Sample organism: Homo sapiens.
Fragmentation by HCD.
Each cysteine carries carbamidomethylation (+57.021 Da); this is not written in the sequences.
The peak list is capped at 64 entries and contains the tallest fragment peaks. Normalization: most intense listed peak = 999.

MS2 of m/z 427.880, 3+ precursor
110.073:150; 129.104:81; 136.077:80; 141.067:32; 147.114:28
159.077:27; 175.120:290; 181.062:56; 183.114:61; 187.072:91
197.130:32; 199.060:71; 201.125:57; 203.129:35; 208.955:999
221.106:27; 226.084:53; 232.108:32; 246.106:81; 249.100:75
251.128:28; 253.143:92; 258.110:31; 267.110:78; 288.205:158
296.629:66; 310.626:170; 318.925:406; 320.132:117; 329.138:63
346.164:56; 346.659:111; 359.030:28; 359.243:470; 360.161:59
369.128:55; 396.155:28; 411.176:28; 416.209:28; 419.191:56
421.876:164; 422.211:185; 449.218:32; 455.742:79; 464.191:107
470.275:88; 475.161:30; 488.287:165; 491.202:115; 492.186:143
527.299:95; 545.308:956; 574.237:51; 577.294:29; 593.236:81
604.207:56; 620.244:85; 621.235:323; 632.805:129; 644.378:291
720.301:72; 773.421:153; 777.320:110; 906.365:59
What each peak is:
  110.073 H immonium
  159.077 GE-CO internal
  175.120 y1
  187.072 GE internal
  226.084 b2-NH3
  246.106 b4-H2O++
  249.100 EH-H2O internal
  258.110 GEA internal
  267.110 EH internal
  288.205 y2
  310.626 b5-H2O++
  359.243 y3
  360.161 b6-H2O++
  396.155 EHE internal
  421.876 parent-H2O+++
  422.211 parent-H2O+++ M+1
  455.742 y8++
  470.275 y4-H2O
  488.287 y4
  491.202 b4-H2O
  492.186 b4-NH3
  527.299 y5-H2O
  545.308 y5
  620.244 b5-H2O
  621.235 b5-NH3
  644.378 y6
  720.301 b6-NH3
  773.421 y7
  777.320 b7-NH3
  906.365 b8-NH3
Rank 1: QNEHEVGEAIR (prob. 99%)
Monoisotopic mass: 1280.6109 Da | Cleavages seen: 8 of 10 | From protein: Aldo-keto reductase family 1 member D1 (AKR1D1, P51857) | Location: 59-69 | Protein's organism: Homo sapiens